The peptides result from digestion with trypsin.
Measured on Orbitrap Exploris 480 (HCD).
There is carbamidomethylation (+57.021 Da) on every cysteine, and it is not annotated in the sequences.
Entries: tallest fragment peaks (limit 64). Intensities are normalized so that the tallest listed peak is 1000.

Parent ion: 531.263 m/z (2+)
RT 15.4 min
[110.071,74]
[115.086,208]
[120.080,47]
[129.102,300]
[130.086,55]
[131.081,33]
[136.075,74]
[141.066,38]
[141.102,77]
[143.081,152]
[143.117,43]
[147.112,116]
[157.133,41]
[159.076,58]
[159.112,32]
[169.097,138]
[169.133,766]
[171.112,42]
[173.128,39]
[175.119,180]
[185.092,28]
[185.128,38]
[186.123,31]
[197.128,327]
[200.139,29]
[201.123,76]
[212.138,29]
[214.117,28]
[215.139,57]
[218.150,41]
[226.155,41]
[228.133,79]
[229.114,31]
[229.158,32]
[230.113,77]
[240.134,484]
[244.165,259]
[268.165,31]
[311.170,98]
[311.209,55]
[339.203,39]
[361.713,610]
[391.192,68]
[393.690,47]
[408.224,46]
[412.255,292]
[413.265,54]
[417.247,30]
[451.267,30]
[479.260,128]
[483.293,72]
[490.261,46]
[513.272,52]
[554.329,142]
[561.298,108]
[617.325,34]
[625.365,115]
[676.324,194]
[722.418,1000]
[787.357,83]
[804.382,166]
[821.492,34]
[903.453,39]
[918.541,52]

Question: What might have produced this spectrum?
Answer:
- GTVQDAVTDR | 0.99

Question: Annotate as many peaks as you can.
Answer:
- a2, 131.081
- b2-H2O, 141.066
- b2, 159.076
- y1, 175.119
- b3-H2O, 240.134
- y3, 391.192
- y7-H2O(2+), 393.690
- y4, 490.261
- y5, 561.298
- y6, 676.324
- y7-NH3, 787.357
- y7, 804.382
- y8, 903.453

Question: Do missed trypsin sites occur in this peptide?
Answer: None.

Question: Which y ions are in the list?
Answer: y1, y3, y4, y5, y6, y7 and y8.

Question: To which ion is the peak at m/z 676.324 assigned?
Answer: m/z 676.324 is identified as y6, representing the last 6 residues (DAVTDR), charge 1+.

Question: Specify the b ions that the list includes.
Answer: b2.